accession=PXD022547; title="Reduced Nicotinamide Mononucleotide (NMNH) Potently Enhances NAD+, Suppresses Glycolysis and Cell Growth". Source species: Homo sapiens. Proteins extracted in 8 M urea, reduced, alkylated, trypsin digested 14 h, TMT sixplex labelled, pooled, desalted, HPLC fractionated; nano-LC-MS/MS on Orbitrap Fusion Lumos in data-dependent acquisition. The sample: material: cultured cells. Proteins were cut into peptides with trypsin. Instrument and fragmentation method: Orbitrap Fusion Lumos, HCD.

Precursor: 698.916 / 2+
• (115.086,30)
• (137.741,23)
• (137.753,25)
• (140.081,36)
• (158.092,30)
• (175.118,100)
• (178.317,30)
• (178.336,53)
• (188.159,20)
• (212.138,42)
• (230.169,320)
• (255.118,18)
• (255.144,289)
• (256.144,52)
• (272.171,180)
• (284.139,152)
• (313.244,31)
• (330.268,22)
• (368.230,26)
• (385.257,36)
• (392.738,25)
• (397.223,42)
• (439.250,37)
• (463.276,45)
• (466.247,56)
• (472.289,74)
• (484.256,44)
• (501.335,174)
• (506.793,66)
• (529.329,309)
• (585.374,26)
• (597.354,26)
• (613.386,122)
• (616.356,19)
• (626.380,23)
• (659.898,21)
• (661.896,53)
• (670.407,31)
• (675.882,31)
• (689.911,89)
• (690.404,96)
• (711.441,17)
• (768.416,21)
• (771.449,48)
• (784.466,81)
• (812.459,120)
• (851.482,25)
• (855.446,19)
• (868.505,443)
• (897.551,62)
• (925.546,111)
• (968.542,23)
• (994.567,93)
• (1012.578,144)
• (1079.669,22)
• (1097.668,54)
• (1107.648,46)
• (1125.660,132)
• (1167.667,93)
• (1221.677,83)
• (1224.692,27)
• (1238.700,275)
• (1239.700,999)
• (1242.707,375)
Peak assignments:
175.12 y1+
272.17 y2+
385.26 y3+
472.29 y4+
585.37 y5+
771.45 y6+
868.51 y7+
613.39 y8++
670.41 y9++
529.33 b3+
626.38 b4+
812.46 b5+
925.55 b6+
463.28 b6++
1012.58 b7+
506.79 b7++
1125.66 b8+
158.09 y1-NH3+
255.14 y2-NH3+
368.23 y3-NH3+
851.48 y7-NH3+
661.90 y9-NH3++
994.57 b7-H2O+
1107.65 b8-H2O+
501.34 a3+
784.47 a5+
897.55 a6+
1097.67 a8+
689.91 p-H2O++
690.40 p-NH3++
256.14 PW-CO internal
284.14 PW internal
397.22 PWI internal
484.26 PWIS internal
230.17 cleaved tag
Peptide call: GNK[TMT6plex]PWISLPR (confidence 99%)
Modifications: a TMT 6/10/11-plex tag on K3; Formula: C62[13C]4H106N17[15N]O15; Calculated mass: 1395.8190 Da; Explained intensity: 60%; Cleavages seen: 9 of 9; Stretches of unproven order: none